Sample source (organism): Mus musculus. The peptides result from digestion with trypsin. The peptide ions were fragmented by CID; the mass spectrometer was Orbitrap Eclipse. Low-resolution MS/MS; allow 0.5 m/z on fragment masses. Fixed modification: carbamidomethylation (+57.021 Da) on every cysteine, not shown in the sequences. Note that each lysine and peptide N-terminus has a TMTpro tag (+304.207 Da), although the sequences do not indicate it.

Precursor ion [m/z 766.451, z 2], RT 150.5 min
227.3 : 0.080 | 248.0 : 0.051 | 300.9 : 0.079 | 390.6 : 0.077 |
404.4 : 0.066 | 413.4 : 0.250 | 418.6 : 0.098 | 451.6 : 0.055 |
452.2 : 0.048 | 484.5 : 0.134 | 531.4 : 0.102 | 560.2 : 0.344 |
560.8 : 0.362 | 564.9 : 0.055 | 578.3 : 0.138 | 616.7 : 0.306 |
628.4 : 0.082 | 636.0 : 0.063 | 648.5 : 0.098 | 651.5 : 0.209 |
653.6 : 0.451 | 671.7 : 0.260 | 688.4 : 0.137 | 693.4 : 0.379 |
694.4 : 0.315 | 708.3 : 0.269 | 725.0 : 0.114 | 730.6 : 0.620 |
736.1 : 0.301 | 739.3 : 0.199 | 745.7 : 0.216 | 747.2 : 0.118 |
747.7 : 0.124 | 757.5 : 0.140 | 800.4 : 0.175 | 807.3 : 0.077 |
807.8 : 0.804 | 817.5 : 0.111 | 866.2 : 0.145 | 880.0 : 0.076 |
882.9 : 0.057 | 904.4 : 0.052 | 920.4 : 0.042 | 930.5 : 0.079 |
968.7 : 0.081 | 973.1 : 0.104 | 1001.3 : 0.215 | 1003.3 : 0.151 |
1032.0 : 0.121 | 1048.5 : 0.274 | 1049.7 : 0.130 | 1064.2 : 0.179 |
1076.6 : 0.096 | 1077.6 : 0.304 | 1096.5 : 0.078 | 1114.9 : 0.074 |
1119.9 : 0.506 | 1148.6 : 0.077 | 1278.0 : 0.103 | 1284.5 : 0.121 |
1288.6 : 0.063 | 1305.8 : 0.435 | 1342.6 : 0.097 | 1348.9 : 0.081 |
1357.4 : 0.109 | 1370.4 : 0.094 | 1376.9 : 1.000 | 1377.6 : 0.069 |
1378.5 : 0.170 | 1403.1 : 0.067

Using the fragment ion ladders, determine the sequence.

With a charge of 2+, the precursor at m/z 766.451 amounts to 1530.887 Da as a neutral molecule.

The y series is read from the C-terminus and starts from water plus a proton (19.018):
y2 227.3: +208.3 = tentatively A + H, order unknown
y3 413.4: +186.1 = W
y 1114.9: +701.5 = a stretch that the mass alone does not identify
Final y -> MH+: 417.0 = L/I with the terminal +304.21

b ladder, starting at 1.007 for a proton, read from the N-terminus:
b1 418.6: +417.6 = L/I with the terminal +304.21
b2 531.4: +112.8 = L/I
b4 807.8: +276.4 = tentatively E + F, or E + M(+15.99), or L/I + Y, order unknown
b5 920.4: +112.6 = L/I
b6 1048.5: +128.1 = Q
b7 1119.9: +71.4 = A
b8 1305.8: +185.9 = W
b9 1376.9: +71.1 = A
The whole peptide (MH+ - H2O) lies 137.0 above the last b ion, matching H

From these steps alone: LL[gap 276.4]LQAWAH. Read L as L or I.

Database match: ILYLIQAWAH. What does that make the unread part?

276.4: YL, 276.147 by calculation
The peptide's calculated mass is 1530.888 Da.

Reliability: secure
Peak assignments: 1376.9 -> b9 | 807.8 -> b4 | 1119.9 -> b7 | 1305.8 -> b8 | 1048.5 -> b6 | 708.3 -> y6-NH3 | 413.4 -> y3 | 757.5 -> precursor-H2O^2 | 1049.7 -> b6+i | 531.4 -> b2 | 418.6 -> b1 | 227.3 -> y2 | 1096.5 -> y9-H2O | 1114.9 -> y9 | 1288.6 -> b8-NH3 | 920.4 -> b5